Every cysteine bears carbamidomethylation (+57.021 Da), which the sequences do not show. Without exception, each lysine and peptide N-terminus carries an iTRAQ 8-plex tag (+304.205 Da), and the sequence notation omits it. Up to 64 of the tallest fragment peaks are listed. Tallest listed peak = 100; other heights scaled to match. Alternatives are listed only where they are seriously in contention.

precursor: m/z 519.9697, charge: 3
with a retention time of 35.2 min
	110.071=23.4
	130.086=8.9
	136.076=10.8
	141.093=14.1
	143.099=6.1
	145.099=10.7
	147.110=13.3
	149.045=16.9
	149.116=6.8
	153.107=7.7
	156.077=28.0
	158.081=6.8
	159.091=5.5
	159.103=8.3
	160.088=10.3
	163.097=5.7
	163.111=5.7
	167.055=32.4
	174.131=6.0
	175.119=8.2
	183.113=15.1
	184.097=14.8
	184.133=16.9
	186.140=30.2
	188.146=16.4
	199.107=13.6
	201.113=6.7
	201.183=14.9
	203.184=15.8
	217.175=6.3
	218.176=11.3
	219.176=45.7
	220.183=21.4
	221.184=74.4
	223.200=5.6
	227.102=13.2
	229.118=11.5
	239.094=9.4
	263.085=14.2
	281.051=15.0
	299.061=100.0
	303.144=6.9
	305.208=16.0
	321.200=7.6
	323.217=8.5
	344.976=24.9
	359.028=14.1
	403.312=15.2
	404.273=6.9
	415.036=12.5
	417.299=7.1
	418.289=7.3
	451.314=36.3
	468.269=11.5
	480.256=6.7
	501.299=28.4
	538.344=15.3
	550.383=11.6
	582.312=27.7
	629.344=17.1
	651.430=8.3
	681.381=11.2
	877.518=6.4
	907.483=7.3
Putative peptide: YNVPELSK
Match confidence: moderate
Marked peaks:
Imm-Y 136.076
intact tag 305.208
y1 451.314
b1 468.269
y2 538.344
b2 582.312
y3 651.430
b3 681.381
y5 877.518
b5 907.483

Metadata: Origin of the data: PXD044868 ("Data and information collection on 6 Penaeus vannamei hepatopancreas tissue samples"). This one is from Penaeus vannamei. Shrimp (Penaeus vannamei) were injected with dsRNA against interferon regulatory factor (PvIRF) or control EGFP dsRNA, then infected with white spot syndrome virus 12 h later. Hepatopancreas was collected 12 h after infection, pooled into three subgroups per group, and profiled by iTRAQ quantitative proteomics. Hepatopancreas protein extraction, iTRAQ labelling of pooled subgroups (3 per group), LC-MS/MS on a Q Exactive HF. Experimental condition: material: hepatopancreas; treatment: white spot syndrome virus infection; time: 12 h post infection. Proteins were subjected to digestion with trypsin. Recorded on Q Exactive HF.